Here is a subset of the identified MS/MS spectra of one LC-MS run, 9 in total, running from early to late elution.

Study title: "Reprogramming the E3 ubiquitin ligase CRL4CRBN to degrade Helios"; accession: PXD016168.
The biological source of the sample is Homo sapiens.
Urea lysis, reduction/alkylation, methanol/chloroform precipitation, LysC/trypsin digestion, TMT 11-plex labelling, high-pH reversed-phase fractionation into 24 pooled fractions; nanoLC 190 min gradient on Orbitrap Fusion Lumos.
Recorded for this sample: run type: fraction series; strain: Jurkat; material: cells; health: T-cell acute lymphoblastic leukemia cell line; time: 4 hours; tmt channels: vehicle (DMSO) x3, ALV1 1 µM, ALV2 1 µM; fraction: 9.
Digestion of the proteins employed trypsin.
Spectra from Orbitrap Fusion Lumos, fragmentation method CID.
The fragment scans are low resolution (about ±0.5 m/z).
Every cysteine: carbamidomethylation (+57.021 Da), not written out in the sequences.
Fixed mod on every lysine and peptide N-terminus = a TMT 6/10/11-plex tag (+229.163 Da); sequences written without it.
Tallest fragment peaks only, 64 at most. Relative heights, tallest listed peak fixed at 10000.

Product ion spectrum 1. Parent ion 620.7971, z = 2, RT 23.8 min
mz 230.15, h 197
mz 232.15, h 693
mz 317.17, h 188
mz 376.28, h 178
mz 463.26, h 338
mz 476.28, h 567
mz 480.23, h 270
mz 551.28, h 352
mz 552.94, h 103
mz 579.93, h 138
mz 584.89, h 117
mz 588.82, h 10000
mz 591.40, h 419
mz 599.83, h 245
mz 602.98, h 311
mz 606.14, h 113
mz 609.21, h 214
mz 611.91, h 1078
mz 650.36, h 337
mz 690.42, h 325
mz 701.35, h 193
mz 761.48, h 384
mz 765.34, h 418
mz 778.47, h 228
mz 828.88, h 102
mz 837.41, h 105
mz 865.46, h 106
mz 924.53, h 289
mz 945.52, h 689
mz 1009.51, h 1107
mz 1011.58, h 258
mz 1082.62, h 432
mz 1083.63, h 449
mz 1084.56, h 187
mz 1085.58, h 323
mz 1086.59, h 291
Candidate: MDTM(+15.99)IGDGR - 85%
Calculated monoisotopic mass: 1239.5790 Da | Precursor mass error: +0.5 ppm | Bonds covered: 3 of 8 | Measured neutral mass: 1239.580 Da
Fragment assignments: {"232.15": "y(2)", "765.34": "y(7)", "476.28": "b(2)", "837.41": "b(5)", "1009.51": "b(7)", "611.91": "prec-H2O²⁺"}

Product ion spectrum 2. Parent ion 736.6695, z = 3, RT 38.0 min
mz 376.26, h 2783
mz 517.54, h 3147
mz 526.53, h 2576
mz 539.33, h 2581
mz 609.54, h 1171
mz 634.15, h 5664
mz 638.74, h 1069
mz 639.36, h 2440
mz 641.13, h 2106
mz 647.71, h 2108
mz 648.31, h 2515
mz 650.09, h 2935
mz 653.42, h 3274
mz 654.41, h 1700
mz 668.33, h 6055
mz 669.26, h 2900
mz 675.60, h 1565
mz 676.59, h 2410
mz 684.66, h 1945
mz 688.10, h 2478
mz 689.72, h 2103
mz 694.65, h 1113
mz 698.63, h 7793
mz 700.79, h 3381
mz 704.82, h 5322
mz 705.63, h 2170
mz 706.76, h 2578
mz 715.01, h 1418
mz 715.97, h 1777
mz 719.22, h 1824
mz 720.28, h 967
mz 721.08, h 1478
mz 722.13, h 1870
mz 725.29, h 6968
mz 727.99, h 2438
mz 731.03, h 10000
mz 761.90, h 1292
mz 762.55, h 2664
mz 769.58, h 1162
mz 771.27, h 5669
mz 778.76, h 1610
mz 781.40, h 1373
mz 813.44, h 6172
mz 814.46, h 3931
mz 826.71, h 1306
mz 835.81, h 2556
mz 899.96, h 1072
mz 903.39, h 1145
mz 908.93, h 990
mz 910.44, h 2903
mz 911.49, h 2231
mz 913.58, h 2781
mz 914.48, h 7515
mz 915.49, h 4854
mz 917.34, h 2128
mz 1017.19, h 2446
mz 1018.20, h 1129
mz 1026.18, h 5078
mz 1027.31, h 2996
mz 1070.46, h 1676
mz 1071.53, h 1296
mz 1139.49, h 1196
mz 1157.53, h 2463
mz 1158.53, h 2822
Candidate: YCDLECSHTCNYK - 99%
Calculated monoisotopic mass: 2206.9851 Da | Precursor mass error: +0.7 ppm | Bonds covered: 10 of 12 | Measured neutral mass: 2206.987 Da
Fragment assignments: {"376.26": "y(1)", "539.33": "y(2)", "653.42": "y(3)", "813.44": "y(4)", "914.48": "y(5)", "526.53": "y(6)²⁺", "650.09": "y(8)²⁺", "771.27": "y(10)²⁺", "668.33": "b(3)", "781.40": "b(4)", "910.44": "b(5)", "1070.46": "b(6)", "1157.53": "b(7)", "647.71": "b(8)²⁺", "698.63": "b(9)²⁺", "835.81": "b(11)²⁺", "1139.49": "b(7)-H2O", "638.74": "b(8)-H2O²⁺", "731.03": "prec-H2O³⁺", "654.41": "y(3) isotope", "669.26": "b(3) isotope", "814.46": "y(4) isotope", "915.49": "y(5) isotope", "1071.53": "b(6) isotope"}

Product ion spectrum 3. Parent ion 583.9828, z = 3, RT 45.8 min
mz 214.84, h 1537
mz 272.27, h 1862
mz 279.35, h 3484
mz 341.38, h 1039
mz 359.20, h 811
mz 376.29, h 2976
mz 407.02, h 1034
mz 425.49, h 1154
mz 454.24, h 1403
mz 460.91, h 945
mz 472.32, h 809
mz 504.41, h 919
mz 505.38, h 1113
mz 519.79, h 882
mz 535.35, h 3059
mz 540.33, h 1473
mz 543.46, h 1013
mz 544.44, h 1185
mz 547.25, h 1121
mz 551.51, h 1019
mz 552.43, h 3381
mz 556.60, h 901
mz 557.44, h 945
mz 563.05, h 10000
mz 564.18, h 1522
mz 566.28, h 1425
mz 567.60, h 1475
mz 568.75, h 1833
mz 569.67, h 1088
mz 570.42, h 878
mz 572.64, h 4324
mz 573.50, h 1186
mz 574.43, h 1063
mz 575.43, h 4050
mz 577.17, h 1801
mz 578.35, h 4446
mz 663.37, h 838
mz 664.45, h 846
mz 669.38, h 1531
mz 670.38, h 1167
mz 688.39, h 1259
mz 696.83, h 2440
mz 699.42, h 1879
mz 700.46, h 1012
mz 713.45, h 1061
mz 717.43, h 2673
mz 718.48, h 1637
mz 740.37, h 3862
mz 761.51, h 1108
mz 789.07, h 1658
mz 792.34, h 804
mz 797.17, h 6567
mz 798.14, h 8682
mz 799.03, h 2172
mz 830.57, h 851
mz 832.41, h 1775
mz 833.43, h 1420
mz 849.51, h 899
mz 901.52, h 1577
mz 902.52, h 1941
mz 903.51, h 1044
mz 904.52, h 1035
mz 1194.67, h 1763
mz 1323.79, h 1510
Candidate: ELASSLAYEERPR - 99%
Calculated monoisotopic mass: 1748.9260 Da | Precursor mass error: +0.3 ppm | Bonds covered: 9 of 12 | Measured neutral mass: 1748.927 Da
Fragment assignments: {"272.27": "y(2)", "214.84": "y(3)²⁺", "557.44": "y(4)", "279.35": "y(4)²⁺", "849.51": "y(6)", "425.49": "y(6)²⁺", "460.91": "y(7)²⁺", "696.83": "y(12)²⁺", "359.20": "b(1)", "472.32": "b(2)", "543.46": "b(3)", "717.43": "b(5)", "830.57": "b(6)", "901.52": "b(7)", "740.37": "b(11)²⁺", "540.33": "y(4)-NH3", "669.38": "y(5)-NH3", "454.24": "b(2)-H2O", "699.42": "b(5)-H2O", "578.35": "prec-H2O³⁺", "700.46": "b(5)-H2O isotope", "718.48": "b(5) isotope"}

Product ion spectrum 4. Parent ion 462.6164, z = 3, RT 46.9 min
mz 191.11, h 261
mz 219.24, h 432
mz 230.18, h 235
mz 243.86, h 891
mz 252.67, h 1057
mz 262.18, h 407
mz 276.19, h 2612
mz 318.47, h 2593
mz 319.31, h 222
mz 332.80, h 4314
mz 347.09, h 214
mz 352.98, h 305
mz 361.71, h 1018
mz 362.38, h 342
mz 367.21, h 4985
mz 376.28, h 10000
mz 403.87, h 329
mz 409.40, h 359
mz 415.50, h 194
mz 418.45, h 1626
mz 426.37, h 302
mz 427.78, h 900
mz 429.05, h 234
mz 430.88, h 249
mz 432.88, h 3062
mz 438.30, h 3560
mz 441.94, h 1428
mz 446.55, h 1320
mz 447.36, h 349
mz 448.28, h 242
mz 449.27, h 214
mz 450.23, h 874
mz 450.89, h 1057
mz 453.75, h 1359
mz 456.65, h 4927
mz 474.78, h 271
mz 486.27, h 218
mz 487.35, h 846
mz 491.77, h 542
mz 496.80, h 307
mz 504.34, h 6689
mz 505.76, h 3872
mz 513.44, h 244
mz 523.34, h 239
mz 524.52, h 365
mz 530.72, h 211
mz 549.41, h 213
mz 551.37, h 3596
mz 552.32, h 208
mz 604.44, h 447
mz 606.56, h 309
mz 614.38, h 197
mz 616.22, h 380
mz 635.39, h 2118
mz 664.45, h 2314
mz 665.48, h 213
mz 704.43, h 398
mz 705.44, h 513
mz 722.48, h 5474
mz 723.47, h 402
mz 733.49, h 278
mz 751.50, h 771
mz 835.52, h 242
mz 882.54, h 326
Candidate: AHILSMQK - 99%
Calculated monoisotopic mass: 1384.8266 Da | Precursor mass error: +0.5 ppm | Bonds covered: 6 of 7 | Measured neutral mass: 1384.827 Da
Fragment assignments: {"376.28": "y(1)", "504.34": "y(2)", "252.67": "y(2)²⁺", "635.39": "y(3)", "318.47": "y(3)²⁺", "722.48": "y(4)", "361.71": "y(4)²⁺", "835.52": "y(5)", "418.45": "y(5)²⁺", "474.78": "y(6)²⁺", "438.30": "b(2)", "551.37": "b(3)", "276.19": "b(3)²⁺", "664.45": "b(4)", "332.80": "b(4)²⁺", "751.50": "b(5)", "882.54": "b(6)", "441.94": "b(6)²⁺", "505.76": "b(7)²⁺", "487.35": "y(2)-NH3", "704.43": "y(4)-H2O", "705.44": "y(4)-NH3", "733.49": "b(5)-H2O", "367.21": "b(5)-H2O²⁺", "432.88": "b(6)-H2O²⁺", "523.34": "a(3)", "456.65": "prec-H2O³⁺", "552.32": "b(3) isotope", "665.48": "b(4) isotope", "723.47": "y(4) isotope"}

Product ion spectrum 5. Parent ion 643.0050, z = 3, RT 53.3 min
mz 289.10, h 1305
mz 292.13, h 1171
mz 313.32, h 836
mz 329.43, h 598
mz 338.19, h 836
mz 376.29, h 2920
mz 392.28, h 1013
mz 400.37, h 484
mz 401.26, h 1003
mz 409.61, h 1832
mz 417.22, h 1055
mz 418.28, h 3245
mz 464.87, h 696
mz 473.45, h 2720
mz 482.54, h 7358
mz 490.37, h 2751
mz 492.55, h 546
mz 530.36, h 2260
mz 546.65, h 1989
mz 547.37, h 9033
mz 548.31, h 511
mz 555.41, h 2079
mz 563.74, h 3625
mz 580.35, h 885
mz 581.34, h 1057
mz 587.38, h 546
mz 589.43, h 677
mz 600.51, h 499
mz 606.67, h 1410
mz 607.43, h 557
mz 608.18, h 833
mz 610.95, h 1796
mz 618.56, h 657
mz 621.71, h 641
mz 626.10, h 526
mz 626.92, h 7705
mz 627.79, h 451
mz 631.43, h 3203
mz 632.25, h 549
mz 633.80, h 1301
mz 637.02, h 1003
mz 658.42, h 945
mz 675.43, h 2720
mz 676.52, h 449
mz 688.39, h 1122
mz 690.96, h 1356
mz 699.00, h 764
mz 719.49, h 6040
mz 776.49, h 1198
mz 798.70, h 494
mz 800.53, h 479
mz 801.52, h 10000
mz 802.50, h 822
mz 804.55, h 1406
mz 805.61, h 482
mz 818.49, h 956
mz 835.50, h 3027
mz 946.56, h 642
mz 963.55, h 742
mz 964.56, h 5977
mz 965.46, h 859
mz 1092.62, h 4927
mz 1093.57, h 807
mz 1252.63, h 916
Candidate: EVETLYQCQGNK - 99%
Calculated monoisotopic mass: 1925.9923 Da | Precursor mass error: +0.5 ppm | Bonds covered: 9 of 11 | Measured neutral mass: 1925.993 Da
Fragment assignments: {"376.29": "y(1)", "490.37": "y(2)", "547.37": "y(3)", "675.43": "y(4)", "338.19": "y(4)²⁺", "835.50": "y(5)", "418.28": "y(5)²⁺", "963.55": "y(6)", "482.54": "y(6)²⁺", "563.74": "y(7)²⁺", "587.38": "b(3)", "688.39": "b(4)", "801.52": "b(5)", "401.26": "b(5)²⁺", "964.56": "b(6)", "1092.62": "b(7)", "1252.63": "b(8)", "626.92": "b(8)²⁺", "690.96": "b(9)²⁺", "719.49": "b(10)²⁺", "530.36": "y(3)-NH3", "658.42": "y(4)-NH3", "818.49": "y(5)-NH3", "637.02": "prec-H2O³⁺", "548.31": "y(3) isotope", "676.52": "y(4) isotope", "802.50": "b(5) isotope", "965.46": "b(6) isotope", "1093.57": "b(7) isotope"}

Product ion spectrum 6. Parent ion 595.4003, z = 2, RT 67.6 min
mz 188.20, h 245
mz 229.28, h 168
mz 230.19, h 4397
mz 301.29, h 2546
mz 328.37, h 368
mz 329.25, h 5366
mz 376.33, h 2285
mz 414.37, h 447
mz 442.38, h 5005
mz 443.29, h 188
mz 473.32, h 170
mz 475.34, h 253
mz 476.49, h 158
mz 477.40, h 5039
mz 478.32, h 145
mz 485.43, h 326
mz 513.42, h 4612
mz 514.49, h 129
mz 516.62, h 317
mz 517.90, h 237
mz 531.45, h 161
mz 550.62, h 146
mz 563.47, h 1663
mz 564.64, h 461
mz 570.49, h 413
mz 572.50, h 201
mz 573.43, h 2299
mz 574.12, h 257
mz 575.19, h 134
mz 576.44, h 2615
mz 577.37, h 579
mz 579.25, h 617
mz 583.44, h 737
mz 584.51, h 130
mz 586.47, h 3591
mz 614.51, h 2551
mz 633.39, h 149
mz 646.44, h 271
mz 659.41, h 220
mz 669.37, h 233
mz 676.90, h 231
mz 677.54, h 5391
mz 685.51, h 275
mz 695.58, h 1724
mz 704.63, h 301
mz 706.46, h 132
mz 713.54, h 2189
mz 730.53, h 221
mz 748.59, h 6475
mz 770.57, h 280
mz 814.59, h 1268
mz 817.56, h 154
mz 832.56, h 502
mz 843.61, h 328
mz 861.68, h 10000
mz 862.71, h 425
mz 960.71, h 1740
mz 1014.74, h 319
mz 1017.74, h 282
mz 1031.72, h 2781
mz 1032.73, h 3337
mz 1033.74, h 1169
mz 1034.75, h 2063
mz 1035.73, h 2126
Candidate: VLATVTK - 85%
Calculated monoisotopic mass: 1188.7848 Da | Precursor mass error: +1.1 ppm | Bonds covered: 6 of 6 | Measured neutral mass: 1188.786 Da
Fragment assignments: {"376.33": "y(1)", "477.40": "y(2)", "576.44": "y(3)", "677.54": "y(4)", "748.59": "y(5)", "861.68": "y(6)", "329.25": "b(1)", "442.38": "b(2)", "513.42": "b(3)", "614.51": "b(4)", "713.54": "b(5)", "814.59": "b(6)", "659.41": "y(4)-H2O", "730.53": "y(5)-H2O", "843.61": "y(6)-H2O", "695.58": "b(5)-H2O", "301.29": "a(1)", "414.37": "a(2)", "485.43": "a(3)", "685.51": "a(5)", "586.47": "prec-H2O²⁺", "443.29": "b(2) isotope", "478.32": "y(2) isotope", "514.49": "b(3) isotope", "577.37": "y(3) isotope", "862.71": "y(6) isotope"}

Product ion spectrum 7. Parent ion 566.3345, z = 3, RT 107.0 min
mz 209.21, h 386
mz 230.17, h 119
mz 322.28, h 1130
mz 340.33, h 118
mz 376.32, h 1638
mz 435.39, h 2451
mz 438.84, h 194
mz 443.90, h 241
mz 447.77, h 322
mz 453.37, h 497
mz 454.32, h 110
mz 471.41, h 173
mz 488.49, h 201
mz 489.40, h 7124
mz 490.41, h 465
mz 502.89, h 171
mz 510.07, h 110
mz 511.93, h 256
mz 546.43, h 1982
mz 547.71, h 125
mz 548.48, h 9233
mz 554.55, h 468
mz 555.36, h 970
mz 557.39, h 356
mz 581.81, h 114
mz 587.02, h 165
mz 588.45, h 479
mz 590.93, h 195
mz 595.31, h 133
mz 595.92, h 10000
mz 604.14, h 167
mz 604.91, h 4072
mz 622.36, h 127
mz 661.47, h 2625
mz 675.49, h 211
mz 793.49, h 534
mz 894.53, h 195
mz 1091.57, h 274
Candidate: YSEAITQSVLK - 99%
Calculated monoisotopic mass: 1695.9813 Da | Precursor mass error: +0.2 ppm | Bonds covered: 6 of 10 | Measured neutral mass: 1695.982 Da
Fragment assignments: {"376.32": "y(1)", "489.40": "y(2)", "588.45": "y(3)", "675.49": "y(4)", "793.49": "b(5)", "894.53": "b(6)", "447.77": "b(6)²⁺", "511.93": "b(7)²⁺", "555.36": "b(8)²⁺", "604.91": "b(9)²⁺", "661.47": "b(10)²⁺", "443.90": "y(6)-H2O²⁺", "1091.57": "b(8)-H2O", "546.43": "b(8)-H2O²⁺", "595.92": "b(9)-H2O²⁺", "490.41": "y(2) isotope"}

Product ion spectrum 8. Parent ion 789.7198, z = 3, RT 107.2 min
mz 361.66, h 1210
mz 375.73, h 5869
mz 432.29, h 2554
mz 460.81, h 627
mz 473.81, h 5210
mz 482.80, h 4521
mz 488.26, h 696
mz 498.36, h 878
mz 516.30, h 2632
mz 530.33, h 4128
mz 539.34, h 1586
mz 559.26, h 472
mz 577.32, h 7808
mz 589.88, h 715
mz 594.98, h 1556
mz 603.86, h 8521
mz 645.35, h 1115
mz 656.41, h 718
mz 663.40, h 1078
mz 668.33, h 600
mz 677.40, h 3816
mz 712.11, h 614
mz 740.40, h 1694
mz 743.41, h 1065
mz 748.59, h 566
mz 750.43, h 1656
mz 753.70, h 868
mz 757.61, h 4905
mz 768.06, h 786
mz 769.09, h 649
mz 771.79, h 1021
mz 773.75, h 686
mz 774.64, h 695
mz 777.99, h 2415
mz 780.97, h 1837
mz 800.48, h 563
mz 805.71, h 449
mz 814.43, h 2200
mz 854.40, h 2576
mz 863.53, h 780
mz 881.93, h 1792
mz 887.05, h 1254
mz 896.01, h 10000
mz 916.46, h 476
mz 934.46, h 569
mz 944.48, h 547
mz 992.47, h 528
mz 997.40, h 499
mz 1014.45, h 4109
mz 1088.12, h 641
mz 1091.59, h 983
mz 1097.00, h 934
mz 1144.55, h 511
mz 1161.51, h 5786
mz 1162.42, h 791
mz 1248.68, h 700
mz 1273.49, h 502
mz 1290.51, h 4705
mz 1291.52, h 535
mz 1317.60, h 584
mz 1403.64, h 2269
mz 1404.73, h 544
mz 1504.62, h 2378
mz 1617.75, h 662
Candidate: AAGSPHLTLEFCNYPSSMR - 99%
Calculated monoisotopic mass: 2366.1350 Da | Precursor mass error: +1.1 ppm | Bonds covered: 12 of 18 | Measured neutral mass: 2366.138 Da
Fragment assignments: {"577.32": "y(5)", "740.40": "y(6)", "854.40": "y(7)", "1014.45": "y(8)", "1161.51": "y(9)", "1290.51": "y(10)", "1403.64": "y(11)", "1504.62": "y(12)", "1617.75": "y(13)", "516.30": "b(4)", "750.43": "b(6)", "375.73": "b(6)²⁺", "863.53": "b(7)", "432.29": "b(7)²⁺", "482.80": "b(8)²⁺", "539.34": "b(9)²⁺", "603.86": "b(10)²⁺", "677.40": "b(11)²⁺", "757.61": "b(12)²⁺", "814.43": "b(13)²⁺", "896.01": "b(14)²⁺", "944.48": "b(15)²⁺", "1097.00": "b(18)²⁺", "559.26": "y(5)-H2O", "997.40": "y(8)-NH3", "1144.55": "y(9)-NH3", "1273.49": "y(10)-NH3", "800.48": "y(13)-H2O²⁺", "498.36": "b(4)-H2O", "530.33": "b(9)-H2O²⁺", "594.98": "b(10)-H2O²⁺", "748.59": "b(12)-H2O²⁺", "887.05": "b(14)-H2O²⁺", "1088.12": "b(18)-H2O²⁺", "1162.42": "y(9) isotope", "1291.52": "y(10) isotope", "1404.73": "y(11) isotope"}

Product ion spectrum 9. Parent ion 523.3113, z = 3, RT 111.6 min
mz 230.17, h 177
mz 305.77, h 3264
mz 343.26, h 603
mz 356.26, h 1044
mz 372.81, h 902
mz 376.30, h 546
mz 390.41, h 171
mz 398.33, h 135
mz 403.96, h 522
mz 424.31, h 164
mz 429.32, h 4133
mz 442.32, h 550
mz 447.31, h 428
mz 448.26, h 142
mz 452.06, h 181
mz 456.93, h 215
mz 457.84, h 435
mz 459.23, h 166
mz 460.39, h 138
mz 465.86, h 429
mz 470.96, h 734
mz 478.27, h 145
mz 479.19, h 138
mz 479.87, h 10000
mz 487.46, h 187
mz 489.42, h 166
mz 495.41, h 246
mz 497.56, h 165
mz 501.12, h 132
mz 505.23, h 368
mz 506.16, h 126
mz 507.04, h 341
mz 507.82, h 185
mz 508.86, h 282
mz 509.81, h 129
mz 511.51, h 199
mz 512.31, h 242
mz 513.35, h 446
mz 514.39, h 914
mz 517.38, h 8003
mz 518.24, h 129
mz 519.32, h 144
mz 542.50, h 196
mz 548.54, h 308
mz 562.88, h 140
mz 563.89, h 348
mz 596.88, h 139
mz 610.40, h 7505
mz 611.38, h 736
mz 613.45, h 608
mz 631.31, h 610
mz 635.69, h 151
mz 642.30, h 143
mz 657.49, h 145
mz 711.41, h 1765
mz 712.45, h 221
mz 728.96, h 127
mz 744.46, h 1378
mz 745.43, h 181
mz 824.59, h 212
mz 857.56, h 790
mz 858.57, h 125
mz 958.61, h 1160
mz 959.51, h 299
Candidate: QAMAILTPAVPAR - 99%
Calculated monoisotopic mass: 1566.9119 Da | Precursor mass error: +0.1 ppm | Bonds covered: 7 of 12 | Measured neutral mass: 1566.912 Da
Fragment assignments: {"343.26": "y(3)", "442.32": "y(4)", "513.35": "y(5)", "610.40": "y(6)", "305.77": "y(6)²⁺", "711.41": "y(7)", "356.26": "y(7)²⁺", "824.59": "y(8)", "631.31": "b(4)", "744.46": "b(5)", "372.81": "b(5)²⁺", "857.56": "b(6)", "958.61": "b(7)", "479.87": "b(7)²⁺", "563.89": "b(9)²⁺", "495.41": "y(5)-H2O", "470.96": "b(7)-H2O²⁺", "429.32": "b(2) or b(6)²⁺", "517.38": "prec-H2O³⁺", "611.38": "y(6) isotope", "712.45": "y(7) isotope", "745.43": "b(5) isotope", "858.57": "b(6) isotope", "959.51": "b(7) isotope"}